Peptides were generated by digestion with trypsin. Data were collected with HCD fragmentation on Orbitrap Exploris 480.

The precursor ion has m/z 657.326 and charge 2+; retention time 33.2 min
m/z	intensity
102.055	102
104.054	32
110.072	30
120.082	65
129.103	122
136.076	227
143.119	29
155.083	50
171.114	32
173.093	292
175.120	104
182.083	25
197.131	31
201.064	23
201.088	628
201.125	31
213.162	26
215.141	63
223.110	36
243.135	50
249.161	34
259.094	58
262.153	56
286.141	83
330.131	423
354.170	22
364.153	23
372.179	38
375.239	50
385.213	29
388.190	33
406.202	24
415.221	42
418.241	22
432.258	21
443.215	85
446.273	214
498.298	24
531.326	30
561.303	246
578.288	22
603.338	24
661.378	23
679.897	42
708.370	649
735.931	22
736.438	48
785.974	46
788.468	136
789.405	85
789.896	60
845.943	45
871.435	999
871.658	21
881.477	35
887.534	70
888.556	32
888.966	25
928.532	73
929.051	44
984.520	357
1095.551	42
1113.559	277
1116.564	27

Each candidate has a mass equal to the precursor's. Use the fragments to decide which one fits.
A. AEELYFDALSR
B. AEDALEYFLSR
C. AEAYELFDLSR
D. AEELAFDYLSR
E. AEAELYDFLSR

Candidate A.

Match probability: 99%
Fragment matches: 102.055 E immonium; 120.082 F immonium; 136.076 Y immonium; 173.093 a2; 175.120 y1; 201.088 b2; 201.125 internal LS; 215.141 internal EL-CO; 243.135 internal EL; 259.094 internal EE; 262.153 y2; 330.131 b3; 354.170 internal EEL-H2O; 372.179 internal EEL; 375.239 y3; 388.190 internal ELY-H2O; 406.202 internal ELY; 415.221 a4; 443.215 b4; 446.273 y4; 561.303 y5; 708.370 y6; 871.435 y7; 984.520 y8; 1095.551 y9-H2O; 1113.559 y9